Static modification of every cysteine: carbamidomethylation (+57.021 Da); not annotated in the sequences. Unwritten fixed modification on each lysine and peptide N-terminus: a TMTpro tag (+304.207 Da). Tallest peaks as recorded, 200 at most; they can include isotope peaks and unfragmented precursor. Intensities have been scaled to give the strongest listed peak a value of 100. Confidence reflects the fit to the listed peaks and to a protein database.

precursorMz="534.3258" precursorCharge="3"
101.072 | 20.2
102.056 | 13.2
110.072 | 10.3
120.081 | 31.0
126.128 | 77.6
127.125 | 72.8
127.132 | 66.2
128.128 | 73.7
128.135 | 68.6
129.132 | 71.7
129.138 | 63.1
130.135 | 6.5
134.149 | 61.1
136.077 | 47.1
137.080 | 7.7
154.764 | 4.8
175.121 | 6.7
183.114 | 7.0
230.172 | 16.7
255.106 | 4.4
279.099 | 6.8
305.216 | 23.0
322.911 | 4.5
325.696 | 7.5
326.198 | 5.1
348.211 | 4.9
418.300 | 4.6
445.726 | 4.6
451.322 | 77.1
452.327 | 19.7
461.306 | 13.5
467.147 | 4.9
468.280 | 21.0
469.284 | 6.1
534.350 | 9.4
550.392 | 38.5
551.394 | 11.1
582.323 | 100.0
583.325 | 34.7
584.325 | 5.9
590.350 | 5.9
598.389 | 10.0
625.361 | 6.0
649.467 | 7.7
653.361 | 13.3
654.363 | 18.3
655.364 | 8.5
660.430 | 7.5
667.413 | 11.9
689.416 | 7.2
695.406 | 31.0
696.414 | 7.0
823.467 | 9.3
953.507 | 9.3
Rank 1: YNLQEVVK (99%)
Modified residues: only the fixed ones; Calculated mass: 1599.9481 Da; Explained intensity: 82%; Cleavages seen: 7 of 7; Observed mass: 1599.956 Da; Order not shown by the fragments: none
Fragment ions:
  101.072 Imm-Q
  102.056 Imm-E
  126.128 reporter ion
  127.125 reporter ion
  127.132 reporter ion
  128.128 reporter ion
  128.135 reporter ion
  129.132 reporter ion
  129.138 reporter ion
  130.135 reporter ion
  134.149 reporter ion
  136.077 Imm-Y
  137.080 Imm-Y isotope
  305.216 tag ion
  451.322 y1
  452.327 y1 isotope
  468.280 b1
  469.284 b1 isotope
  550.392 y2
  551.394 y2 isotope
  582.323 b2
  583.325 b2 isotope
  584.325 b2 2nd isotope
  649.467 y3
  667.413 a3
  695.406 b3
  696.414 b3 isotope
  823.467 b4

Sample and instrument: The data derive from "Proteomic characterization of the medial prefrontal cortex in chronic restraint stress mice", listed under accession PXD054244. In terms of species, the sample is from Mus musculus. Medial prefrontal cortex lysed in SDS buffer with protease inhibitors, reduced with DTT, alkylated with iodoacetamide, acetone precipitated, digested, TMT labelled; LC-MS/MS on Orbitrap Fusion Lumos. Sample conditions: material: medial prefrontal cortex. Digestion: trypsin. The experiment used Orbitrap Fusion Lumos as its mass spectrometer.